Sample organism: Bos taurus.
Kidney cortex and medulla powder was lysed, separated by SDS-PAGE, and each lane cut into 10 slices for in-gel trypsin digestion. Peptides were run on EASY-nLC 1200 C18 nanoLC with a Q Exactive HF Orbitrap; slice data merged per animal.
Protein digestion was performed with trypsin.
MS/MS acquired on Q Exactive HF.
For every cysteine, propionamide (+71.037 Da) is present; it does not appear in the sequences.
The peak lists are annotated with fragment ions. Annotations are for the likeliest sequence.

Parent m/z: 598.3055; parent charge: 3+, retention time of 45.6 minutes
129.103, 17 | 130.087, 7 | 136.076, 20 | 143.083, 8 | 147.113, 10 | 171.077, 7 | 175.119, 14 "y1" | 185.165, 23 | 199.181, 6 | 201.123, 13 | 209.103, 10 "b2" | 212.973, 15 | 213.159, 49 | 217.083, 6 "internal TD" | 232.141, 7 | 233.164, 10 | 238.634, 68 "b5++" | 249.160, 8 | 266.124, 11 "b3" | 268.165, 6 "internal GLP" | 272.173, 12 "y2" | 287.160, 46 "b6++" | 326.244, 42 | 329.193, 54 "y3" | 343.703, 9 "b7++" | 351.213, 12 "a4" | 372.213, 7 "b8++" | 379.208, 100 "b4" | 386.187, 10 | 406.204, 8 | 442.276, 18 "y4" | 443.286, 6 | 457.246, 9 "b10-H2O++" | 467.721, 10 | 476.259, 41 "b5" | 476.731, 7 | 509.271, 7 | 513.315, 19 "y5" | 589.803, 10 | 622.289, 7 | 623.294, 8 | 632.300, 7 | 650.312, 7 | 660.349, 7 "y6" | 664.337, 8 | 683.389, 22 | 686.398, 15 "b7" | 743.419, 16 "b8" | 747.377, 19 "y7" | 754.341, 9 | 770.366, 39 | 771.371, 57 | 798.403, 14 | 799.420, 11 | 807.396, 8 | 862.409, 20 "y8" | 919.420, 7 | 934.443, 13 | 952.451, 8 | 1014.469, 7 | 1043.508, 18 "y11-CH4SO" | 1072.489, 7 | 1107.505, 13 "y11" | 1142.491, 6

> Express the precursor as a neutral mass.
Computed: 1791.895 Da. Method: (m/z − 1.00728) × 3.

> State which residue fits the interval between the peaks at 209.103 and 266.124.
With a residue mass of 57.021, glycine (G) matches the gap of 57.021.

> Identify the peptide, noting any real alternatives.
{"HAGLPPLGSTDSM(+15.99)ALGPR": 0.99}

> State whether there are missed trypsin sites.
The peptide contains none.

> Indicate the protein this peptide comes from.
Multidrug and toxin extrusion protein (SLC47A2, A0A3Q1MWZ9), residues 468 to 485.

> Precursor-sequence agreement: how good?
Expected m/z 598.3052; deviation +0.5 ppm.